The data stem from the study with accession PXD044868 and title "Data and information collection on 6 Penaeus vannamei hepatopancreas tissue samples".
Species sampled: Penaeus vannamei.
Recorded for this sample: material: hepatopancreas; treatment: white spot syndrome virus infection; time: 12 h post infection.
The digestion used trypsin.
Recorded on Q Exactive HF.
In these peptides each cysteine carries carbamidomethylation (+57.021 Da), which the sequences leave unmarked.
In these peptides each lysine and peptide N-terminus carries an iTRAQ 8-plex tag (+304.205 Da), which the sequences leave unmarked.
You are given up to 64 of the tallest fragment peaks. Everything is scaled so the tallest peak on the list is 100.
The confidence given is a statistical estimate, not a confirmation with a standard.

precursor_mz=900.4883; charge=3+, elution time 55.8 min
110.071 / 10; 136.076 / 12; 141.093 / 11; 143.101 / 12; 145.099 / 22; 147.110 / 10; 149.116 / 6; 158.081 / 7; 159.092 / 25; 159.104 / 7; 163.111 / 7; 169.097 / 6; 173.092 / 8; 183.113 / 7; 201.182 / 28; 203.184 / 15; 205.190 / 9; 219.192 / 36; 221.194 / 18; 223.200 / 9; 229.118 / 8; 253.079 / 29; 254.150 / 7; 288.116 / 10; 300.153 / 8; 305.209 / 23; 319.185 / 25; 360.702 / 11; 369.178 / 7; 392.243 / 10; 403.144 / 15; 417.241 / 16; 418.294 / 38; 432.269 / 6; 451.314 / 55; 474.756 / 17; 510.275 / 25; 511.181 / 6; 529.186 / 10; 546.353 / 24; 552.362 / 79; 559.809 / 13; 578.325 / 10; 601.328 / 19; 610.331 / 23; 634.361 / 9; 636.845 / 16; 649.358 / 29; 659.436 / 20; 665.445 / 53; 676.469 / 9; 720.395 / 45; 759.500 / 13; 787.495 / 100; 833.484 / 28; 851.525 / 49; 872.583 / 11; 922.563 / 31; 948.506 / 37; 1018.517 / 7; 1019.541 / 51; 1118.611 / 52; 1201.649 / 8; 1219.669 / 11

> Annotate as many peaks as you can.
451.314 -> y(1) +K | 552.362 -> y(2) +T | 665.445 -> y(3) +L | 851.525 -> y(4) +W | 922.563 -> y(5) +A | 392.243 -> b(1) +S | 578.325 -> b(2) +W | 649.358 -> b(3) +A | 720.395 -> b(4) +A | 833.484 -> b(5) +I | 948.506 -> b(6) +D | 1019.541 -> b(7) +A | 1118.611 -> b(8) +V | 1201.649 -> b(9)-H2O | 173.092 -> internal TA | 229.118 -> internal ID | 288.116 -> internal TAD | 300.153 -> internal AID | 403.144 -> internal TADD | 159.092 -> immonium W | 305.209 -> cleaved tag

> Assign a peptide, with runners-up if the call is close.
{"SWAAIDAVTADDSGLAWLTK": "firm, 99%"}

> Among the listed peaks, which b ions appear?
b1, b2, b3, b4, b5, b6, b7 and b8.

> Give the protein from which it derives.
Lysosomal Pro-X carboxypeptidase (C7M84_004489, A0A3R7QSV0), residues 214 to 233.